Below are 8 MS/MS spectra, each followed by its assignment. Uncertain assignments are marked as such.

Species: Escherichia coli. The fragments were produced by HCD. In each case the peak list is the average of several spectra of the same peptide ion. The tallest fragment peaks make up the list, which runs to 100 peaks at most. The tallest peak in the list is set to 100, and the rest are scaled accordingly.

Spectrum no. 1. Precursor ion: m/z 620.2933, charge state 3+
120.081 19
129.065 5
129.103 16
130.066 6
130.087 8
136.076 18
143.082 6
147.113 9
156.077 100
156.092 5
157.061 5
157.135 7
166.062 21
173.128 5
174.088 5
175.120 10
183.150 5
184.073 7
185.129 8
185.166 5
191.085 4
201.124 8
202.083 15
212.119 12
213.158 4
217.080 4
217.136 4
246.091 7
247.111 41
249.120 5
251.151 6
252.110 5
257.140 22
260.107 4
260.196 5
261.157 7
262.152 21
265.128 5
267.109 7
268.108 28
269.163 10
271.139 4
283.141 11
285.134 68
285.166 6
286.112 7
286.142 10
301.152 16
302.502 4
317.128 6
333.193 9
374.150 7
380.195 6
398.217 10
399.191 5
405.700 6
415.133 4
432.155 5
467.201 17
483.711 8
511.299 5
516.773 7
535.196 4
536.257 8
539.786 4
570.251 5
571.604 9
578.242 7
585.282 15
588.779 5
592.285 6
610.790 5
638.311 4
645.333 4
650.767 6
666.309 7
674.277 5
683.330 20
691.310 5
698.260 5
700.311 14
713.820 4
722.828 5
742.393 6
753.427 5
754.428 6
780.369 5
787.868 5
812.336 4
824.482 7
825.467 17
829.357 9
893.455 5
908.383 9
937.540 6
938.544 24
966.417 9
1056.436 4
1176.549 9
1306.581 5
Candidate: FHNGNLPLHEN[Deamidated]GMQIH
ID confidence: very high
Alternatives: n/a
Annotated peaks:
| m/z | ion |
|---|---|
| 156.077 | y(1) |
| 269.163 | y(2) |
| 585.282 | y(5) |
| 700.311 | y(6) |
| 829.357 | y(7) |
| 966.417 | y(8) |
| 483.711 | y(8) 2+ |
| 1176.549 | y(10) |
| 588.779 | y(10) 2+ |
| 645.333 | y(11) 2+ |
| 787.868 | y(14) 2+ |
| 285.134 | b(2) |
| 570.251 | b(5) |
| 683.330 | b(6) |
| 780.369 | b(7) |
| 893.455 | b(8) |
| 666.309 | b(12) 2+ |
| 251.151 | y(2)-H2O |
| 380.195 | y(3)-NH3 |
| 812.336 | y(7)-NH3 |
| 191.085 | b(3)-H2O 2+ |
| 722.828 | b(13)-H2O 2+ |
| 257.140 | a(2) |
| 286.112 | internal NGN |
| 317.128 | internal GMQ |
| 432.155 | internal N[Deamidated]GMQ |
| 120.081 | immonium F |
| 286.142 | b(2) 13C |

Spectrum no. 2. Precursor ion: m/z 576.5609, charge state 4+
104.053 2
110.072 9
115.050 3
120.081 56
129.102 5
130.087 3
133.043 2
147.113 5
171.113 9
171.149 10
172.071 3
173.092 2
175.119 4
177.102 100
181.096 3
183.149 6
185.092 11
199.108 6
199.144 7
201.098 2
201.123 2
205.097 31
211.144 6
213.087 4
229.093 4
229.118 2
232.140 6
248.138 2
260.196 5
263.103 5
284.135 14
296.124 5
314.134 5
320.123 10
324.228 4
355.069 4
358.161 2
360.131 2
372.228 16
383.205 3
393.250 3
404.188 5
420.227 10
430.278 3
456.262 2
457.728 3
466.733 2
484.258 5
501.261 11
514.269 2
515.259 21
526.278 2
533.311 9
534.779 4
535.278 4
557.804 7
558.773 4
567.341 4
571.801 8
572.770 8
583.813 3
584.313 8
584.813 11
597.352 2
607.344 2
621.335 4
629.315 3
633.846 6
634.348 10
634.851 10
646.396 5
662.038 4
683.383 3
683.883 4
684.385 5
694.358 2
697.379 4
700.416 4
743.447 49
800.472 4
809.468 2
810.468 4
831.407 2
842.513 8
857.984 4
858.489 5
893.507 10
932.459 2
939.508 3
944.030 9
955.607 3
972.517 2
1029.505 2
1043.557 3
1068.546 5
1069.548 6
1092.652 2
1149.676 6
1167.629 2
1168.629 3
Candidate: GFDPTADSLHLGHLVPLLC[Carbamidomethyl]LK
ID confidence: very high
Alternatives: n/a
Annotated peaks:
| m/z | ion |
|---|---|
| 147.113 | y(1) |
| 260.196 | y(2) |
| 420.227 | y(3) |
| 533.311 | y(4) |
| 646.396 | y(5) |
| 743.447 | y(6) |
| 372.228 | y(6) 2+ |
| 842.513 | y(7) |
| 955.607 | y(8) |
| 1092.652 | y(9) |
| 1149.676 | y(10) |
| 700.416 | y(12) 2+ |
| 800.472 | y(14) 2+ |
| 857.984 | y(15) 2+ |
| 893.507 | y(16) 2+ |
| 944.030 | y(17) 2+ |
| 662.038 | y(18) 3+ |
| 205.097 | b(2) |
| 320.123 | b(3) |
| 129.102 | y(1)-H2O |
| 130.087 | y(1)-NH3 |
| 177.102 | a(2) |
| 171.113 | internal LG |
| 173.092 | internal TA |
| 181.096 | internal PT-H2O |
| 183.149 | internal PL-CO |
| 185.092 | internal DP-CO |
| 199.108 | internal PT |
| 201.123 | internal SL |
| 211.144 | internal PL |
| 213.087 | internal DP |
| 263.103 | internal FD |
| 296.124 | internal DPT-H2O |
| 314.134 | internal DPT |
| 324.228 | internal PLL |
| 484.258 | internal PLLC[Carbamidomethyl] |
| 110.072 | immonium H |
| 120.081 | immonium F |
| 133.043 | immonium C(cam) |
| 858.489 | y(15) 2+ 13C |

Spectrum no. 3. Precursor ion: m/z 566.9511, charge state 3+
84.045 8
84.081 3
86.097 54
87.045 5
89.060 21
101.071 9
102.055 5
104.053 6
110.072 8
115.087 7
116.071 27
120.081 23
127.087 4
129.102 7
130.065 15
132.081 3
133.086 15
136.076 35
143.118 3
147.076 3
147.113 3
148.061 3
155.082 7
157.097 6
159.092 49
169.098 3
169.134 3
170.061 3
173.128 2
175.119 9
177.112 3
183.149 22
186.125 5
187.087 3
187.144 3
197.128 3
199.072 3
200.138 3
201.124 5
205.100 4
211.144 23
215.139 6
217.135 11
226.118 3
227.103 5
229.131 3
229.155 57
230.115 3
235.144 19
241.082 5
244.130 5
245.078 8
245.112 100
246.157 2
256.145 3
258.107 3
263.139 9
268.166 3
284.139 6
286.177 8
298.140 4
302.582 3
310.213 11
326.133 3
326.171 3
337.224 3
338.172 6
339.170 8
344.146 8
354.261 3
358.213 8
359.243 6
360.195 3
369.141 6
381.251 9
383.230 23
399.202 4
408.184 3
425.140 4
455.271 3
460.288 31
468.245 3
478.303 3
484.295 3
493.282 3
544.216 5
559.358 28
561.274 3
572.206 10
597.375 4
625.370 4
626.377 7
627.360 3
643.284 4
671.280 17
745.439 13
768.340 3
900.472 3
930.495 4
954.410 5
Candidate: GDDHFVPWWVTLAR
ID confidence: very high
Alternatives: n/a
Annotated peaks:
| m/z | ion |
|---|---|
| 175.119 | y(1) |
| 246.157 | y(2) |
| 359.243 | y(3) |
| 460.288 | y(4) |
| 559.358 | y(5) |
| 745.439 | y(6) |
| 425.140 | b(4) |
| 572.206 | b(5) |
| 671.280 | b(6) |
| 768.340 | b(7) |
| 954.410 | b(8) |
| 229.131 | y(2)-NH3 |
| 544.216 | a(5) |
| 643.284 | a(6) |
| 561.274 | prec-NH3 3+ |
| 268.166 | internal TLA-H2O |
| 286.177 | internal TLA |
| 86.097 | immonium L/I |
| 110.072 | immonium H |
| 120.081 | immonium F |
| 159.092 | immonium W |

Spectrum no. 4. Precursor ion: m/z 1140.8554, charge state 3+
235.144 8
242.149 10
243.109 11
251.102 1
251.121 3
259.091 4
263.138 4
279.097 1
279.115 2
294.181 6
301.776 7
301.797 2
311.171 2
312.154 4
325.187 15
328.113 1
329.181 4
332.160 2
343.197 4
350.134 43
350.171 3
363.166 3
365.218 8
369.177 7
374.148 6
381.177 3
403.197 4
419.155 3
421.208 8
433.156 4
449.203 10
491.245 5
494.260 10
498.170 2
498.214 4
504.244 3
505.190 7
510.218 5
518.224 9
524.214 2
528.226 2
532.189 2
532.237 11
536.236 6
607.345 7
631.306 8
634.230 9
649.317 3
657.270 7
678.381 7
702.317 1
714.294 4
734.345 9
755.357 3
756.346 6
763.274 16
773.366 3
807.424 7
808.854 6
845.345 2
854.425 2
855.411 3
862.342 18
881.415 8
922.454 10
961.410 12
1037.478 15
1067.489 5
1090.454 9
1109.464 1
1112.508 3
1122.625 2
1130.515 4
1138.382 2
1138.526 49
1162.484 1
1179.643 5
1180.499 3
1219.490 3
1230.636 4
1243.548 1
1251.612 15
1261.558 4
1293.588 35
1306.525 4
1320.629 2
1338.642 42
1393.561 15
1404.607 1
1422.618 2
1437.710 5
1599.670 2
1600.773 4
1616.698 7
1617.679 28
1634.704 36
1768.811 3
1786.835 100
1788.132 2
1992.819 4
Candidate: GDMPAYGYTPPYTDGAKLTQPEWFGWSQEK
ID confidence: low
Alternatives: n/a
Annotated peaks:
| m/z | ion |
|---|---|
| 491.245 | y(4) |
| 734.345 | y(6) |
| 881.415 | y(7) |
| 1067.489 | y(8) |
| 1293.588 | y(10) |
| 1404.607 | y(11)-NH3 |
| 702.317 | y(11)-H2O 2+ |
| 1261.558 | b(23)-H2O 2+ |

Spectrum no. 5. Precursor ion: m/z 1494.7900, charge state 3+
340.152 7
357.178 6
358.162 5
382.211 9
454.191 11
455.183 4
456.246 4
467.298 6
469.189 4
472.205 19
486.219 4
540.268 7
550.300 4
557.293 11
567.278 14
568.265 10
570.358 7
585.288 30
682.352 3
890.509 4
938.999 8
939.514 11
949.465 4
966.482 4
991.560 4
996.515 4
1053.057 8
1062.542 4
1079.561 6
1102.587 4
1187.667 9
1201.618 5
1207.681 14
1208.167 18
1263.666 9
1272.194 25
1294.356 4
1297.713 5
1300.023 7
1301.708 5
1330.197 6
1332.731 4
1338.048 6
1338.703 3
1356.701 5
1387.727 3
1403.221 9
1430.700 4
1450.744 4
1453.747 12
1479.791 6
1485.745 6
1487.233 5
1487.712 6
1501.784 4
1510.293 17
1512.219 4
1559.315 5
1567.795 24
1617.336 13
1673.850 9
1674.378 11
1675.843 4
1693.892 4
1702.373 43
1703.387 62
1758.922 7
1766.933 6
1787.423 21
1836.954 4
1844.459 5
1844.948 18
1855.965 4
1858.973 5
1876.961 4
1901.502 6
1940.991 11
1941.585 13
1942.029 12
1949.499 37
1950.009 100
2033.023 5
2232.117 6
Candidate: EVENLPLNGIGLVDLTFDEPLVLDRYQQNPVTGGLIFIDR
ID confidence: very high
Alternatives: n/a
Annotated peaks:
| m/z | ion |
|---|---|
| 550.300 | y(4) |
| 890.509 | y(8) |
| 991.560 | y(9) |
| 1187.667 | y(11) |
| 1301.708 | y(12) |
| 1876.961 | y(16) |
| 938.999 | y(16) 2+ |
| 996.515 | y(17) 2+ |
| 1053.057 | y(18) 2+ |
| 1102.587 | y(19) 2+ |
| 1207.681 | y(21) 2+ |
| 1272.194 | y(22) 2+ |
| 1403.221 | y(24) 2+ |
| 1453.747 | y(25) 2+ |
| 1510.293 | y(26) 2+ |
| 1567.795 | y(27) 2+ |
| 1617.336 | y(28) 2+ |
| 1673.850 | y(29) 2+ |
| 1702.373 | y(30) 2+ |
| 1758.922 | y(31) 2+ |
| 1787.423 | y(32) 2+ |
| 1844.459 | y(33) 2+ |
| 1949.499 | y(35) 2+ |
| 358.162 | b(3) |
| 472.205 | b(4) |
| 585.288 | b(5) |
| 682.352 | b(6) |
| 966.482 | b(9) |
| 1079.561 | b(10) |
| 1858.973 | y(16)-H2O |
| 1263.666 | y(22)-NH3 2+ |
| 1501.784 | y(26)-NH3 2+ |
| 1559.315 | y(27)-NH3 2+ |
| 1693.892 | y(30)-NH3 2+ |
| 1940.991 | y(35)-NH3 2+ |
| 340.152 | b(3)-H2O |
| 454.191 | b(4)-H2O |
| 455.183 | b(4)-NH3 |
| 567.278 | b(5)-H2O |
| 568.265 | b(5)-NH3 |
| 949.465 | b(9)-NH3 |
| 1062.542 | b(10)-NH3 |
| 1844.948 | b(34)-H2O 2+ |
| 1901.502 | b(35)-H2O 2+ |
| 557.293 | a(5) |
| 357.178 | internal ENL |
| 382.211 | internal PLNG |
| 456.246 | internal VENL |
| 939.514 | y(16) 2+ 13C |
| 1208.167 | y(21) 2+ 13C |
| 1674.378 | y(29) 2+ 13C |
| 1950.009 | y(35) 2+ 13C |

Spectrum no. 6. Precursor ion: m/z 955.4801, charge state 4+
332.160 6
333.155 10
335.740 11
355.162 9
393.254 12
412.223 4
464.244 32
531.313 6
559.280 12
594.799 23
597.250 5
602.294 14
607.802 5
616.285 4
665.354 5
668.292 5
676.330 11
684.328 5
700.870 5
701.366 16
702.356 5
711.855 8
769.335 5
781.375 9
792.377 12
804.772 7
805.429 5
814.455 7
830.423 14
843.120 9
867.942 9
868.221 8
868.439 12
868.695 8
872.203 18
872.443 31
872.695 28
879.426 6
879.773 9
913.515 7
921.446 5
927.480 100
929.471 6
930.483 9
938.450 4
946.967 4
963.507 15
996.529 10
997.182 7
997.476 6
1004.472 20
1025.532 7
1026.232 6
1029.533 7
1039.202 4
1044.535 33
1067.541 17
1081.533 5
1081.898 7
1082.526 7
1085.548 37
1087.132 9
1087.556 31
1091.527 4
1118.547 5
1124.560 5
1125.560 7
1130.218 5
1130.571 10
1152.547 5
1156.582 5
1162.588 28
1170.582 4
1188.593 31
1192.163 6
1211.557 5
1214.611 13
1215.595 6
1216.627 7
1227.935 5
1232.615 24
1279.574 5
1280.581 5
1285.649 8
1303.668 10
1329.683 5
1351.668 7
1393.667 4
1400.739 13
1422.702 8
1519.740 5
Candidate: FANPQEGSVVFDDQIRGPIEFSN[Deamidated]QELDDLIIRR
ID confidence: low
Alternatives: FAN[Deamidated]PQEGSVVFDDQIRGPIEFSNQELDDLIIRR (very low)
The peaks do not settle the modification site.
Annotated peaks (top candidate):
| m/z | ion |
|---|---|
| 335.740 | y(5) 2+ |
| 393.254 | y(6) 2+ |
| 1130.571 | y(29) 3+ |
| 872.443 | y(30) 4+ |
| 333.155 | b(3) |
| 1215.595 | b(32) 3+ |
| 1091.527 | b(20)-H2O 2+ |
| 872.695 | y(30) 4+ 13C |

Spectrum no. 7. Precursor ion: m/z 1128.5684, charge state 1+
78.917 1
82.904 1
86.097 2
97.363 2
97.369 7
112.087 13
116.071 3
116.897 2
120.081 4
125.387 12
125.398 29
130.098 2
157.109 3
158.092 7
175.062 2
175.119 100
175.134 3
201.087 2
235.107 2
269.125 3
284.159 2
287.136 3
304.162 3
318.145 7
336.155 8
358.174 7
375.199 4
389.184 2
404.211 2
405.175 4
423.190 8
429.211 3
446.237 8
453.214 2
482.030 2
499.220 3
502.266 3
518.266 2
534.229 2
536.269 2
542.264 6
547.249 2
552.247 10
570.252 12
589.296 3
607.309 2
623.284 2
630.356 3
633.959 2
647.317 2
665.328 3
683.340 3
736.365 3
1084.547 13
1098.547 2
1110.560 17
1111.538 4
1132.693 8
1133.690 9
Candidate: FSTYAIAAER
ID confidence: very high
Alternatives: n/a
Annotated peaks:
| m/z | ion |
|---|---|
| 175.119 | y(1) |
| 304.162 | y(2) |
| 375.199 | y(3) |
| 446.237 | y(4) |
| 630.356 | y(6) |
| 235.107 | b(2) |
| 336.155 | b(3) |
| 499.220 | b(4) |
| 570.252 | b(5) |
| 683.340 | b(6) |
| 157.109 | y(1)-H2O |
| 552.247 | b(5)-H2O |
| 665.328 | b(6)-H2O |
| 736.365 | b(7)-H2O |
| 542.264 | a(5) |
| 1110.560 | prec-H2O |
| 1111.538 | prec-NH3 |
| 201.087 | internal AE |
| 423.190 | internal STYA |
| 86.097 | immonium L/I |
| 112.087 | immonium R-NH3 |
| 120.081 | immonium F |

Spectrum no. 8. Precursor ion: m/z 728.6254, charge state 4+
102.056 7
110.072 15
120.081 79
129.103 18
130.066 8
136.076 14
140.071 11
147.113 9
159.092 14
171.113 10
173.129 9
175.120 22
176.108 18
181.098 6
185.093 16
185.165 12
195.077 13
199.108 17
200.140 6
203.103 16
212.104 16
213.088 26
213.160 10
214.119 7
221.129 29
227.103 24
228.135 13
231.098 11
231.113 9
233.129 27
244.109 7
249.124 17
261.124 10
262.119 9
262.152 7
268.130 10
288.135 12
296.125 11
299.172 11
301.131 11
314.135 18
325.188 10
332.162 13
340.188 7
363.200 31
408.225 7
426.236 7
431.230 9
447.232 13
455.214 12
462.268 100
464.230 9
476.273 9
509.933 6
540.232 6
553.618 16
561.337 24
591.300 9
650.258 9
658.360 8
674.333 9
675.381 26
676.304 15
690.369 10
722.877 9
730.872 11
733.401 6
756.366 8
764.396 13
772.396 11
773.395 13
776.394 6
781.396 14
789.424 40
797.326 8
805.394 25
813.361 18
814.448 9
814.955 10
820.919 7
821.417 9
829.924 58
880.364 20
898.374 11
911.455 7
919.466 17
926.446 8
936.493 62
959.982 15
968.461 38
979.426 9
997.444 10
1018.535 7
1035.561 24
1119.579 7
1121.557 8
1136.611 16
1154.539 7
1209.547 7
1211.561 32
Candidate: ETTPELDALHKTDPNLTVFNNVVTSR
ID confidence: high
Alternatives: n/a
Annotated peaks:
| m/z | ion |
|---|---|
| 175.120 | y(1) |
| 262.152 | y(2) |
| 363.200 | y(3) |
| 462.268 | y(4) |
| 561.337 | y(5) |
| 675.381 | y(6) |
| 789.424 | y(7) |
| 936.493 | y(8) |
| 1035.561 | y(9) |
| 1136.611 | y(10) |
| 231.098 | b(2) |
| 658.360 | y(6)-NH3 |
| 772.396 | y(7)-NH3 |
| 919.466 | y(8)-NH3 |
| 1018.535 | y(9)-NH3 |
| 1119.579 | y(10)-NH3 |
| 829.924 | y(15)-H2O 2+ |
| 213.088 | b(2)-H2O |
| 314.135 | b(3)-H2O |
| 540.232 | b(5)-H2O |
| 102.056 | a(1) |
| 203.103 | a(2) |
| 171.113 | internal TP-CO |
| 181.098 | internal TP-H2O |
| 199.108 | internal TP |
| 200.140 | internal NL-CO |
| 212.104 | internal PN |
| 214.119 | internal NV |
| 227.103 | internal PE |
| 228.135 | internal NL |
| 262.119 | internal FN |
| 325.188 | internal PNL |
| 340.188 | internal PEL |
| 426.236 | internal PNLT |
| 455.214 | internal PELD |
| 110.072 | immonium H |
| 120.081 | immonium F |